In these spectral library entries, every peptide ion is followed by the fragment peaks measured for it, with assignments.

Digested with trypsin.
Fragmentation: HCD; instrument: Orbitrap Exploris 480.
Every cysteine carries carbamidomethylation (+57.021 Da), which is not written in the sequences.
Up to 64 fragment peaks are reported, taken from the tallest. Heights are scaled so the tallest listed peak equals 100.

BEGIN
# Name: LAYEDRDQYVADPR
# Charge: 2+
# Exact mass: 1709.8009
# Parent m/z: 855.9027
m/z | Abundance | label
--- | --- | ---
136.076 | 9 | Y immonium
157.134 | 3 | a2
159.076 | 1 | 
159.965 | 3 | 
160.076 | 2 | 
173.129 | 2 | 
175.119 | 9 | y1
183.113 | 7 | 
185.129 | 3 | b2
201.123 | 4 | 
228.979 | 2 | 
235.144 | 2 | internal YV-CO
254.150 | 15 | 
255.145 | 5 | y2-NH3
263.138 | 1 | internal YV
272.172 | 100 | y2
286.140 | 1 | internal VAD
325.188 | 3 | 
343.198 | 6 | 
357.250 | 3 | 
385.245 | 2 | 
456.284 | 1 | 
631.801 | 1 | 
807.325 | 2 | 
848.392 | 6 | 
863.385 | 3 | b7
878.371 | 1 | 
963.418 | 6 | 
970.375 | 1 | 
991.444 | 1 | b8
1041.435 | 2 | 
1062.490 | 1 | 
1092.460 | 7 | 
1134.543 | 2 | 
1140.497 | 2 | 
1149.510 | 1 | 
1154.514 | 1 | b9
1183.537 | 1 | 
1219.570 | 1 | 
1225.565 | 2 | 
1234.607 | 2 | 
1254.574 | 1 | 
1255.524 | 16 | 
1262.599 | 5 | 
1283.568 | 1 | 
1326.560 | 16 | 
1341.635 | 2 | 
1342.621 | 1 | 
1367.659 | 5 | 
1397.671 | 2 | 
1425.668 | 3 | 
1439.647 | 75 | b12
1441.616 | 3 | 
1510.686 | 3 | 
1597.710 | 3 | y13
END
P(correct): 90%

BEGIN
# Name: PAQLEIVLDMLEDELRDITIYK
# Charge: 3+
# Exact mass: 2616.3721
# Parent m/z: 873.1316
m/z | Abundance | label
--- | --- | ---
120.081 | 7 | 
129.102 | 22 | y1-H2O
130.086 | 19 | y1-NH3
136.076 | 31 | Y immonium
141.102 | 42 | a2
147.113 | 32 | y1
169.097 | 36 | b2
185.165 | 10 | internal IV-CO
186.124 | 8 | 
197.128 | 11 | internal IT-H2O
200.103 | 13 | internal AQ
213.160 | 10 | internal IV
214.155 | 13 | internal QL-CO
215.138 | 11 | internal IT
228.980 | 9 | 
242.150 | 10 | internal QL
243.133 | 22 | internal LE
269.161 | 10 | a3
297.156 | 100 | b3
310.176 | 56 | y2
328.186 | 8 | internal VLD
342.203 | 7 | internal EIV
356.219 | 9 | internal LEI
371.192 | 9 | internal QLE
382.245 | 9 | a4
410.240 | 20 | b4
423.260 | 9 | y3
511.290 | 7 | a5
524.309 | 10 | y4
539.283 | 28 | b5
637.394 | 7 | y5
652.366 | 14 | b6
751.435 | 7 | b7
811.437 | 7 | 
819.924 | 10 | y13^2
820.427 | 13 | y13^2 M+1
877.437 | 8 | y14^2
877.940 | 11 | y14^2 M+1
933.981 | 14 | y15^2
934.481 | 26 | y15^2 M+1
983.513 | 18 | y16^2
984.015 | 33 | y16^2 M+1
1040.063 | 11 | y17^2
1040.557 | 23 | y17^2 M+1
1104.589 | 15 | 
1105.082 | 30 | 
1150.644 | 7 | y9
1161.123 | 7 | y19^2
1161.621 | 21 | 
1217.623 | 8 | 
1225.648 | 8 | 
1265.673 | 8 | y10
1266.674 | 8 | y10 M+1
1394.720 | 13 | y11
1444.708 | 8 | 
1507.802 | 9 | y12
1508.804 | 11 | y12 M+1
1638.849 | 8 | y13
1639.844 | 11 | y13 M+1
1657.866 | 8 | 
1753.888 | 11 | 
1754.872 | 15 | 
1866.954 | 8 | y15
1867.958 | 12 | y15 M+1
END
P(correct): 99%

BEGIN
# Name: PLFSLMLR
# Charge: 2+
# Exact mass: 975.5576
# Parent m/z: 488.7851
m/z | Abundance | label
--- | --- | ---
120.081 | 34 | F immonium
120.091 | 2 | 
129.102 | 21 | 
130.065 | 7 | 
130.086 | 9 | 
136.076 | 16 | 
143.118 | 4 | 
147.113 | 19 | 
158.093 | 4 | y1-NH3
159.092 | 7 | 
169.134 | 2 | 
173.129 | 4 | internal SL-CO
175.089 | 3 | 
175.119 | 22 | y1
183.117 | 4 | 
183.149 | 82 | a2
185.166 | 5 | 
186.124 | 10 | 
199.181 | 11 | 
201.124 | 7 | internal SL
211.144 | 31 | b2
214.118 | 9 | 
215.140 | 4 | 
217.137 | 6 | 
221.128 | 2 | 
226.118 | 3 | 
227.177 | 6 | 
228.134 | 15 | 
228.971 | 8 | 
229.000 | 4 | 
233.133 | 3 | 
233.166 | 11 | internal LF-CO
240.135 | 3 | 
243.136 | 5 | 
244.131 | 4 | 
246.181 | 3 | 
249.160 | 2 | 
258.146 | 8 | 
260.197 | 7 | 
261.162 | 7 | internal LF
262.139 | 23 | 
271.177 | 5 | y2-NH3
276.159 | 7 | 
288.204 | 4 | y2
330.182 | 5 | internal LFS-H2O
342.203 | 3 | 
343.163 | 4 | 
348.195 | 5 | internal LFS
358.216 | 4 | b3
374.173 | 3 | 
375.222 | 7 | 
402.216 | 3 | y3-NH3
419.243 | 6 | y3
445.250 | 3 | b4
472.240 | 6 | 
532.329 | 6 | y4
619.360 | 35 | y5
658.362 | 2 | 
748.425 | 5 | y6-H2O
749.407 | 5 | y6-NH3
750.425 | 4 | 
766.427 | 100 | y6
769.454 | 3 | 
879.511 | 48 | y7
END
P(correct): 99%